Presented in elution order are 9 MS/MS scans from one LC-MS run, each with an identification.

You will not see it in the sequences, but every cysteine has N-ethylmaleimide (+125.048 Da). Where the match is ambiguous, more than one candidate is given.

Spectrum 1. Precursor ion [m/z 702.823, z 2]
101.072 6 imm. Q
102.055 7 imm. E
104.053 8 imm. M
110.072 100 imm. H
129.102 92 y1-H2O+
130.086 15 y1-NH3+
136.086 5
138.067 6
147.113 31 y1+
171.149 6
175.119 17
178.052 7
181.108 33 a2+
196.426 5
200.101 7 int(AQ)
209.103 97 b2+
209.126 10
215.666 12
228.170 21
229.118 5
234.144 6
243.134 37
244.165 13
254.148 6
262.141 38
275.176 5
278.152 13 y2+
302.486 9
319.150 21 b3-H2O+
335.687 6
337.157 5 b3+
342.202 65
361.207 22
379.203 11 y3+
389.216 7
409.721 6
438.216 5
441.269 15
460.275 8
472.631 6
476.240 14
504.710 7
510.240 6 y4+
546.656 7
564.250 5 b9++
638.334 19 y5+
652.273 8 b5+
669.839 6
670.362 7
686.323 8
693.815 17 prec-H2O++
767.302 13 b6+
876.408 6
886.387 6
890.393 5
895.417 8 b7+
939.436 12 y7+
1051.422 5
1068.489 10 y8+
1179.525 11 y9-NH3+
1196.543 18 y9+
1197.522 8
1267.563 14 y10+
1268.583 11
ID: HAQEWDKMTMK
ID confidence: 99%
Also possible: none close
Modified residues: none | Share of listed intensity explained: 57% | Order taken from the database: none

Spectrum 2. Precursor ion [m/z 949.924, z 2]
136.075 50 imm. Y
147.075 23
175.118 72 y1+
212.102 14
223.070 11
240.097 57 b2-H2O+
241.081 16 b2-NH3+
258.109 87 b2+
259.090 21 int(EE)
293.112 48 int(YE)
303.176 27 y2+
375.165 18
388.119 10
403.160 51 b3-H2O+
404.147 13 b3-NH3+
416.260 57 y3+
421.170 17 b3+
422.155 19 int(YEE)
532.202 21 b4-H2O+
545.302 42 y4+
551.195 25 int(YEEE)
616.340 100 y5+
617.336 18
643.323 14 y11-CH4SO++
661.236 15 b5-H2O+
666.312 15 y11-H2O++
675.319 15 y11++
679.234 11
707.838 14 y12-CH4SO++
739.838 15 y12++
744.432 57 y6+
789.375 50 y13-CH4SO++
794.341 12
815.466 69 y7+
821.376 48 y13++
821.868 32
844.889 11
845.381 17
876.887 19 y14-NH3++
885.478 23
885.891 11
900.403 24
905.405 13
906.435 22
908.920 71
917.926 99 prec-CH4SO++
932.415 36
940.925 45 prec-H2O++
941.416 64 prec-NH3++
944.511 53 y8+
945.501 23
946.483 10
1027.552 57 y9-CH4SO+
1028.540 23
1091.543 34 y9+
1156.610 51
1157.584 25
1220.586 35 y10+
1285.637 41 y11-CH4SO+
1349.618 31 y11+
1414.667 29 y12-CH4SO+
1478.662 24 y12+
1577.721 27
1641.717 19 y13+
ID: EQYEEEM(ox)EAKAELQR
ID confidence: 99%
Also possible: none close
Modified residues: oxidation on M7 | Share of listed intensity explained: 75% | Order taken from the database: E1-Q2

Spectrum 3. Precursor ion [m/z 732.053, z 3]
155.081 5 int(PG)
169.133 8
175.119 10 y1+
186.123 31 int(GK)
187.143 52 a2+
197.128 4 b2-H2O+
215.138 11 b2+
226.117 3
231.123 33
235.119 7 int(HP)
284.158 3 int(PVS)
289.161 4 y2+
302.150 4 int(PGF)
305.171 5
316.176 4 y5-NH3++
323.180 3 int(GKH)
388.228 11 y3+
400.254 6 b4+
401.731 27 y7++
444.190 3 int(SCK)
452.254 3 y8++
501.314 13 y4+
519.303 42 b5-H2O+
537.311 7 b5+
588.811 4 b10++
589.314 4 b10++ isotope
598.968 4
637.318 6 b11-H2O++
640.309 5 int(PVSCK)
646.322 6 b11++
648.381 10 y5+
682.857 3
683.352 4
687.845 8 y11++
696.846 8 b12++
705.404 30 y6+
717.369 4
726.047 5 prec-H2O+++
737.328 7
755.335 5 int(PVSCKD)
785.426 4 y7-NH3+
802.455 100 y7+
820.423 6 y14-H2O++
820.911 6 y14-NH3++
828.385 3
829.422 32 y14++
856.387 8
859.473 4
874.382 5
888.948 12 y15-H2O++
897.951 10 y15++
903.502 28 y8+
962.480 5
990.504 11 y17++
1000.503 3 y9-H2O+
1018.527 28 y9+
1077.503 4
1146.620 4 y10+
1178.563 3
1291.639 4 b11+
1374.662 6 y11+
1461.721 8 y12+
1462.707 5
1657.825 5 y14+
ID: TLGKHPVSCKDTPGFIVNR
ID confidence: 99%
Also possible: none close
Modified residues: only the fixed ones | Share of listed intensity explained: 85% | Order taken from the database: T1-L2, G3-K4, P6-V7

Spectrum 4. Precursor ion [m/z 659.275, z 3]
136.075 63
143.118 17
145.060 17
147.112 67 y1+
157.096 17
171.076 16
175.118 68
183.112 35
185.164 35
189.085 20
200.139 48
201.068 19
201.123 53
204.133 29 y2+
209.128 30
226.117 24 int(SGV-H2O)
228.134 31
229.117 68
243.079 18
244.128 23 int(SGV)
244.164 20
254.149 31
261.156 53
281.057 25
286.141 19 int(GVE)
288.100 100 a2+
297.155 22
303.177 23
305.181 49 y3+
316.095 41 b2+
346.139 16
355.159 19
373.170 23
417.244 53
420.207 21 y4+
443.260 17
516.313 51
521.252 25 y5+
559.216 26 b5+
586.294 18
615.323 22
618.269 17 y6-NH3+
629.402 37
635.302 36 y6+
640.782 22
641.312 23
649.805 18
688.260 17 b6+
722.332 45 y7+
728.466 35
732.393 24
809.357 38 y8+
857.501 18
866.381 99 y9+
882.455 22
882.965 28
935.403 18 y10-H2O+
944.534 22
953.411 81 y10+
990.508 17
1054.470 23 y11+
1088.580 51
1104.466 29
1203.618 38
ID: SCSGVEFSTSGSSNTDTGK
ID confidence: 99%
Also possible: none close
Modified residues: only the fixed ones | Share of listed intensity explained: 37% | Order taken from the database: S1-C2, S3-V5, F7-S8
Apparently also in the isolation window: IDSGSEVIVGVNK, 2+, precursor 658.85. Ions: 229.117 b2+; 261.156 y2+; 373.170 b4+; 417.244 y4+; 516.313 y5+; 728.466 y7+; 857.501 y8+; 944.534 y9+; 1203.618 y12+

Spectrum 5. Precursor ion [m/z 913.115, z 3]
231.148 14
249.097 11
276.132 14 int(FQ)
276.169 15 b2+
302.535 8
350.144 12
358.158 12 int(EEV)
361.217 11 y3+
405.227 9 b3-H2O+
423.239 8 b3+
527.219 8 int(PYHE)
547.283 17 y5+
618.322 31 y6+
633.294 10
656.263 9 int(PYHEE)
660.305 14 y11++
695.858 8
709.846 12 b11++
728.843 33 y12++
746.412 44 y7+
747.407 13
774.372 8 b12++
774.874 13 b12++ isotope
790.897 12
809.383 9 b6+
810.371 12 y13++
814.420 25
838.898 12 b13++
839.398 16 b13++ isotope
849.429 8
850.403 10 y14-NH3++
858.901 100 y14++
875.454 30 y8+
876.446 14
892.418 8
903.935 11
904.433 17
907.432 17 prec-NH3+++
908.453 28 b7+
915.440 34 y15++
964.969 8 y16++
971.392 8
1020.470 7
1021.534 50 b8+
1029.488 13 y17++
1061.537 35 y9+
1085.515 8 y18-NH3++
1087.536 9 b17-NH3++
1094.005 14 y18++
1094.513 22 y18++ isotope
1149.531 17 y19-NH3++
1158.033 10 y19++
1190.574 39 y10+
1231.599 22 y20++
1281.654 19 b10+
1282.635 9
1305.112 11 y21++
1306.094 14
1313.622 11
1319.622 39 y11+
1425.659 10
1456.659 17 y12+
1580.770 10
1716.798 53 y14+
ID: KFFQEEVIPYHEEWEKAGEVSR
ID confidence: 99%
Also possible: none close
Modified residues: none | Share of listed intensity explained: 79% | Order taken from the database: G18-E19, V20-R22

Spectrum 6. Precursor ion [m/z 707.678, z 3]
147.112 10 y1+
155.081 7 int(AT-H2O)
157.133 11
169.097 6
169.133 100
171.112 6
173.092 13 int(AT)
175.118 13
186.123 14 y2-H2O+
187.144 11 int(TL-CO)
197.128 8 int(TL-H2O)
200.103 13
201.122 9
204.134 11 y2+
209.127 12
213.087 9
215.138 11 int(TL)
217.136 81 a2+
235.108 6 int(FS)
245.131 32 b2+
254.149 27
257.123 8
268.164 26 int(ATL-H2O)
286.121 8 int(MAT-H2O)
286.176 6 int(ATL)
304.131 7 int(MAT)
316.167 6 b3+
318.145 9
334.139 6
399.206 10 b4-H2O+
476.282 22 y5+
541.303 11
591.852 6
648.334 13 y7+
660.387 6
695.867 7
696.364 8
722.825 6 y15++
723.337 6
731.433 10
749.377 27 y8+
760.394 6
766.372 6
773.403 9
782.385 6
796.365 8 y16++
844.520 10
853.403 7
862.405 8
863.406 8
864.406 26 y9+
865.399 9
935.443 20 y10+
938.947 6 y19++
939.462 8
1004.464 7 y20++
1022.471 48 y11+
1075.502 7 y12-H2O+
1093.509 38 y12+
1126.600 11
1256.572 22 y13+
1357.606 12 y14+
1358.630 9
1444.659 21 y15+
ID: LMATLFSTYASADTGDSGKGK
ID confidence: 99%
Also possible: none close
Modified residues: none | Share of listed intensity explained: 59% | Order taken from the database: T4-L5, G15-D16, S17-K19

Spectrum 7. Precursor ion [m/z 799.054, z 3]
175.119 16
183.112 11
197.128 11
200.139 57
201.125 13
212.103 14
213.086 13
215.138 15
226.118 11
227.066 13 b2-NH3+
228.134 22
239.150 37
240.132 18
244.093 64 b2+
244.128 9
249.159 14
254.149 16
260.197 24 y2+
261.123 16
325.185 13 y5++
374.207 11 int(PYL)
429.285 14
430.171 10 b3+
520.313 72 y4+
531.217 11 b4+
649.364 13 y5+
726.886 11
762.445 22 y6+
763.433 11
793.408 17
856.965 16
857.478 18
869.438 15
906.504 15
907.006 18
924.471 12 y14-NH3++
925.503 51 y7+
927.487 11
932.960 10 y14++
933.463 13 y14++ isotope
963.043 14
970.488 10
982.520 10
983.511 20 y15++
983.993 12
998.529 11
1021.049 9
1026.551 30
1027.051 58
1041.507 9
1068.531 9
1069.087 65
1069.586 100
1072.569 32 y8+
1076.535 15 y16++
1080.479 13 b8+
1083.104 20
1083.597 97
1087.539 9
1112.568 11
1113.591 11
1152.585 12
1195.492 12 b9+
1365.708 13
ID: DQWTKYEEDKFYLEPYLK
ID confidence: 99%
Also possible: none close
Modified residues: none | Share of listed intensity explained: 31% | Order taken from the database: D1-Q2, K5-E8, P15-Y16, L17-K18

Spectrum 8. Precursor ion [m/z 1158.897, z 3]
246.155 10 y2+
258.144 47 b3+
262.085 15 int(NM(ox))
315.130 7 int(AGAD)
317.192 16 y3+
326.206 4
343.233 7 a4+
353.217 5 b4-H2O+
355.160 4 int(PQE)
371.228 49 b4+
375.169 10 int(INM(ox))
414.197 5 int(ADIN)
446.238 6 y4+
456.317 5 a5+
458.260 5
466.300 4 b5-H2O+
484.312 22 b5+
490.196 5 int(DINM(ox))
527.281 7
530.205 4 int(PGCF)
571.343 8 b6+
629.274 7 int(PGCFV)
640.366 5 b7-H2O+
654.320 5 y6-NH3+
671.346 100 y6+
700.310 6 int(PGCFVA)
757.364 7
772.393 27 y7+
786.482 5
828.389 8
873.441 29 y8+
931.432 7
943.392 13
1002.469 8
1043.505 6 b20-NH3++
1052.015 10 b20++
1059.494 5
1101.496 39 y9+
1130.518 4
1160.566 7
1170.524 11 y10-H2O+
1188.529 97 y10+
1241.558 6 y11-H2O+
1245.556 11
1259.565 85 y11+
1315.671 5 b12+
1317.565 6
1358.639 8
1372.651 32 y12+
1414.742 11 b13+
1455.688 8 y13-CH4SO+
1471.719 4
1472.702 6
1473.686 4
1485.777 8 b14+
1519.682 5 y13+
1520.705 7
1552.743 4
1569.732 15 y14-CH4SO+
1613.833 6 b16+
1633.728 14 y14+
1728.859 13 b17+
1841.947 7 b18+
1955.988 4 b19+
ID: SAVLISSKPGCFVAGADINM(ox)LASCTTPQEAAR
ID confidence: 99%
Also possible: none close
Modified residues: oxidation on M20 | Share of listed intensity explained: 86% | Order taken from the database: S1-V3, S7-F12, G15-A16, P27-Q28, A31-R32

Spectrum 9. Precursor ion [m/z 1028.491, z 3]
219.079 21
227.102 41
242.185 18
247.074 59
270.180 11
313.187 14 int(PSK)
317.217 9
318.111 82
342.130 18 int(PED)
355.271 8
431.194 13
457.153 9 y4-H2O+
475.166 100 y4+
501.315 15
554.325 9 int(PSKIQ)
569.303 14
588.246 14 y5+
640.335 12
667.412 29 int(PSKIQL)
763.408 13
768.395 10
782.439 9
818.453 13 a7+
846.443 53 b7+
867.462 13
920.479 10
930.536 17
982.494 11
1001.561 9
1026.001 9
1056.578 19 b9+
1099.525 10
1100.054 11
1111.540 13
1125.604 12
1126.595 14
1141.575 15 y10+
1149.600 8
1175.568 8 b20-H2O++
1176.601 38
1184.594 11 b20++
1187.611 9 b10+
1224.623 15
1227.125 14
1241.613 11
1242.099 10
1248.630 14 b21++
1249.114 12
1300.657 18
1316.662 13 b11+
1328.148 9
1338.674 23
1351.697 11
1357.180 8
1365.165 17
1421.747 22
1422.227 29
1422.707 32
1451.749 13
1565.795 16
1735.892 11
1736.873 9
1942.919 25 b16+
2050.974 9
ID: YRELNGLPIMESNYFDPSKIQLPEDD
ID confidence: 90%
Also possible: none close
Modified residues: none | Share of listed intensity explained: 32% | Order taken from the database: Y1-L7, P8-I9, S12-D16, P17-I20, P23-D26

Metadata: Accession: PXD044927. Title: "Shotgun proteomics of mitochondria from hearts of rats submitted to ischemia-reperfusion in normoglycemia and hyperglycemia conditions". Taxon: Rattus norvegicus. Experimental condition: material: cardiac mitochondria; treatment: ex vivo ischemia-reperfusion; medium: hyperglycemic Krebs-Henseleit buffer. Proteins were subjected to digestion with trypsin. MS instrument: Q Exactive HF.